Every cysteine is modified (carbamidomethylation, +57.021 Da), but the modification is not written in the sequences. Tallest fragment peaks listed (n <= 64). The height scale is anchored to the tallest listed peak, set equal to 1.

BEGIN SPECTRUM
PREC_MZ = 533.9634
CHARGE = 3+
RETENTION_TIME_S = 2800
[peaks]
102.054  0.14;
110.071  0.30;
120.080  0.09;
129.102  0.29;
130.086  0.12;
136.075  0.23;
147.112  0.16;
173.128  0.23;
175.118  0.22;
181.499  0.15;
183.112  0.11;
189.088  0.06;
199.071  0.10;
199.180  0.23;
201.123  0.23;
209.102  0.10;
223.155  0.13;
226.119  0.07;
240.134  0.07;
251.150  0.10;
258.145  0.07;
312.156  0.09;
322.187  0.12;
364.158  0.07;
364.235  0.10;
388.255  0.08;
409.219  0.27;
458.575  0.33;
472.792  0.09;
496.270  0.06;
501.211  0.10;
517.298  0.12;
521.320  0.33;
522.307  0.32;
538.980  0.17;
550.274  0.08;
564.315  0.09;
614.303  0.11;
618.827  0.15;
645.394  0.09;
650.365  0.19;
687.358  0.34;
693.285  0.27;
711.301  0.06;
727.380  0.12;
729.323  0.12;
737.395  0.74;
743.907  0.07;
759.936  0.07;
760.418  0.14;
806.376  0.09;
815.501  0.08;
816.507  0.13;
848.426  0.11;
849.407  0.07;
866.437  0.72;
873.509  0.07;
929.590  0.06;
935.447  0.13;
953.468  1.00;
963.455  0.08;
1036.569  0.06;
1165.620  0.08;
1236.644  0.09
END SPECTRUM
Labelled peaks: immonium E = 102.054 | immonium H = 110.071 | y1-H2O = 129.102 | y1-NH3 = 130.086 | immonium Y = 136.075 | y1 = 147.112 | a2 = 199.180 | y2-NH3 = 258.145 | int. LHA = 322.187 | b3 = 364.235 | y3 = 388.255 | y11 3+ = 458.575 | y12 3+ = 496.270 | int. HAEY = 501.211 | y4 = 517.298 | b5 = 564.315 | y10 2+ = 618.827 | y5 = 645.394 | y11 2+ = 687.358 | b6 = 727.380 | y12 2+ = 743.907 | y6 = 760.418 | y7 = 873.509 | y8 = 1036.569 | y9 = 1165.620 | y10 = 1236.644
First choice: LLHAEYLDKELQK
Probability correct: 0.99
Runners-up: none found
Mods: none; Bond coverage: 11 of 12; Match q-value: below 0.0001; Species: Toxoplasma gondii; Observed mass: 1598.868 Da; Stretches of unproven order: L11-Q12

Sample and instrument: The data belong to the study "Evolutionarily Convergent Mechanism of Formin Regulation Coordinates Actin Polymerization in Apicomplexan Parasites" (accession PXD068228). The specimen is from Toxoplasma gondii ME49. Sample details: strain: ME49; extract: in-gel tryptic digest. Protein cleavage by trypsin. The measurements were made on Orbitrap Eclipse.